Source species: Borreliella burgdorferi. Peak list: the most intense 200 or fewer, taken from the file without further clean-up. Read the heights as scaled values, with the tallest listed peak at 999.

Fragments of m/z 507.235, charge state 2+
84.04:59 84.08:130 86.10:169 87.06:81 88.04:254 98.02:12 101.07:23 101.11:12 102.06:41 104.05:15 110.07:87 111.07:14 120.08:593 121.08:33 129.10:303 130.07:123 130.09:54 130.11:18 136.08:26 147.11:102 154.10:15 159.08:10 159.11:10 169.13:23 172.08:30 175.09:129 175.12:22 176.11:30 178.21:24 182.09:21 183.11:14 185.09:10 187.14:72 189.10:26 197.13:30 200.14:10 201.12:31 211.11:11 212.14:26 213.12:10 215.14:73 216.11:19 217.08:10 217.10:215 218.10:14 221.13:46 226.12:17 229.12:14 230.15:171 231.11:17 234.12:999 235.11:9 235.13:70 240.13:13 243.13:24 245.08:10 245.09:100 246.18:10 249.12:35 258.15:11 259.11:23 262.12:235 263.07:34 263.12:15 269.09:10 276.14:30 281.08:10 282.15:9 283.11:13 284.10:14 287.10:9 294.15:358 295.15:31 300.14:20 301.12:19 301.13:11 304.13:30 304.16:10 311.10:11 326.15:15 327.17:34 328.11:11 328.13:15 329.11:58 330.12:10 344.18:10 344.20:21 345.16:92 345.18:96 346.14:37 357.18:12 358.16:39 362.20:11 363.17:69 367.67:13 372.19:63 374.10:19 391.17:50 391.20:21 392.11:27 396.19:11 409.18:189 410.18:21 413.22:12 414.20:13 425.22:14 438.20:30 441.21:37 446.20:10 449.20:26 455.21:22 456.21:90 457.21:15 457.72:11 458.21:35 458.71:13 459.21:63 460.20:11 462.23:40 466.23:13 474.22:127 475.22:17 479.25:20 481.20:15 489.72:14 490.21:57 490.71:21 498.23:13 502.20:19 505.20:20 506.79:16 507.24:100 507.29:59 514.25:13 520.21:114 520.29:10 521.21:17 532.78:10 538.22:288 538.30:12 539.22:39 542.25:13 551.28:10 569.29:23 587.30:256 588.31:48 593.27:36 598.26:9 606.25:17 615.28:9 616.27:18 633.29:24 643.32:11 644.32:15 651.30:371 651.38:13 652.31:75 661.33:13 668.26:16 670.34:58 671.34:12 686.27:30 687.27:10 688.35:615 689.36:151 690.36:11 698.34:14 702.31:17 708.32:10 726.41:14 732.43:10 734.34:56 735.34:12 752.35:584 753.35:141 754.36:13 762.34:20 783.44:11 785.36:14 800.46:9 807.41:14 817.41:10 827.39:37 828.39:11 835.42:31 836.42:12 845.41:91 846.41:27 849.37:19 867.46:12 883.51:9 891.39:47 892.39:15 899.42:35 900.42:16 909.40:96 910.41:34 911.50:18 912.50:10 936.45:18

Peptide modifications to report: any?
Yes, specifically oxidation on M7.

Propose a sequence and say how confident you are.
1) NFTLEDM(+15.99)K [confident, 99%]

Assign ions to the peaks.
- y1, 147.11
- y2, 294.15
- y3, 409.18
- y4, 538.22
- y5, 651.30
- y5++, 326.15
- y6, 752.35
- y7, 899.42
- b2, 262.12
- b3, 363.17
- y1-H2O, 129.10
- y1-NH3, 130.09
- y2-CH4SO, 230.15
- y2-H2O, 276.14
- y3-CH4SO, 345.18
- y3-H2O, 391.17
- y4-CH4SO, 474.22
- y4-H2O, 520.21
- y5-CH4SO, 587.30
- y5-H2O, 633.29
- y6-CH4SO, 688.35
- y6-H2O, 734.34
- y6-H2O++, 367.67
- y7-CH4SO, 835.42
- y7-H2O++, 441.21
- b2-NH3, 245.09
- b3-H2O, 345.16
- b3-NH3, 346.14
- b6-H2O, 702.31
- a1, 87.06
- a2, 234.12
- p-H2O++, 498.23
- p++, 507.24
- int(TL-CO), 187.14
- int(TL-H2O), 197.13
- int(TL), 215.14
- int(ED-CO), 217.08
- int(FT-CO), 221.13
- int(FT-H2O), 231.11
- int(LE), 243.13
- int(ED), 245.08
- int(FT), 249.12
- int(DM(+15.99)), 263.07
- int(TLE), 344.18
- int(FTL-H2O), 344.20
- int(LED), 358.16
- int(FTL), 362.20
- int(EDM(+15.99)-H2O), 374.10
- int(EDM(+15.99)), 392.11
- int(TLED), 459.21
- int(LEDM(+15.99)), 505.20
- imm E-H2O, 84.04
- imm K-NH3, 84.08
- imm L/I, 86.10
- imm D, 88.04
- imm K, 101.11
- imm E, 102.06
- imm M, 104.05
- imm F, 120.08
- imm F isotope, 121.08
- y1-H2O isotope, 130.11
- a2 isotope, 235.13
- b2 isotope, 263.12
- y2 isotope, 295.15
- y3 isotope, 410.18
- y4-CH4SO isotope, 475.22
- y4-H2O isotope, 521.21
- y4 isotope, 539.22
- y5-CH4SO isotope, 588.31
- y5 isotope, 652.31
- y6-CH4SO isotope, 689.36
- y6-CH4SO 2nd isotope, 690.36
- y6-H2O isotope, 735.34
- y6 isotope, 753.35
- y6 2nd isotope, 754.36
- y7-CH4SO isotope, 836.42
- y7 isotope, 900.42